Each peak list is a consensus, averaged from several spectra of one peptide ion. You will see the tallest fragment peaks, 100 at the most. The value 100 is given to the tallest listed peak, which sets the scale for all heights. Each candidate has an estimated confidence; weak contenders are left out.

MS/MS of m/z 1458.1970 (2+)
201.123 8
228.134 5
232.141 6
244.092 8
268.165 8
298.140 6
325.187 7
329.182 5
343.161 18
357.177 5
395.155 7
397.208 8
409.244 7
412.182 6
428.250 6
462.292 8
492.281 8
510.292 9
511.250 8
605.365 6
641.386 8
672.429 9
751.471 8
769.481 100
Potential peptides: {"VGADISVVGYDDTEDSSC(cam)YIPPLTTIK": 0.60}
Peak annotations: 201.123 -> internal IS, 228.134 -> b3, 244.092 -> internal GAD, 343.161 -> b4, 357.177 -> internal GADI, 409.244 -> internal PPLT, 462.292 -> y4, 510.292 -> internal PPLTT, 672.429 -> y6, 751.471 -> y7-H2O, 769.481 -> y7

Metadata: Species of origin: Escherichia coli. Fragmentation by HCD.